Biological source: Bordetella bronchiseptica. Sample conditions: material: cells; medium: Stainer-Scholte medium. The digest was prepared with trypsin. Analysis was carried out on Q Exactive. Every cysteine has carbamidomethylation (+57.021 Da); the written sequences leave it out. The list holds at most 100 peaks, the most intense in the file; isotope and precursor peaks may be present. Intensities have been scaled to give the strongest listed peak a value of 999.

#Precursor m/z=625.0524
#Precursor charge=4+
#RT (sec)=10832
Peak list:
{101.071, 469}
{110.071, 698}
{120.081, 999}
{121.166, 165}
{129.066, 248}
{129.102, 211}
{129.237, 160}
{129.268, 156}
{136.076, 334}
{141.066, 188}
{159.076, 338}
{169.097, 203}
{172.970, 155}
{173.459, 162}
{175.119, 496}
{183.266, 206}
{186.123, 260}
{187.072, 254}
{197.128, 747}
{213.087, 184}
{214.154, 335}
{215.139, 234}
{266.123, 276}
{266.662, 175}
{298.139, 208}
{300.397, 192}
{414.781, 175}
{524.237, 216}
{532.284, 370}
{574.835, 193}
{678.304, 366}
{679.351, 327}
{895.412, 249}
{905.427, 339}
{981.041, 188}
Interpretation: QLDANFFQHQPYLDTFNKDR (60%) / none of these (40%)
What each peak is: 175.119 y1, 532.284 y4, 679.351 y5, 895.412 y7, 524.237 b5-H2O, 101.071 a1, 214.154 a2, 159.076 internal DA-CO, 187.072 internal DA, 266.123 internal QH, 110.071 imm(H), 120.081 imm(F), 136.076 imm(Y)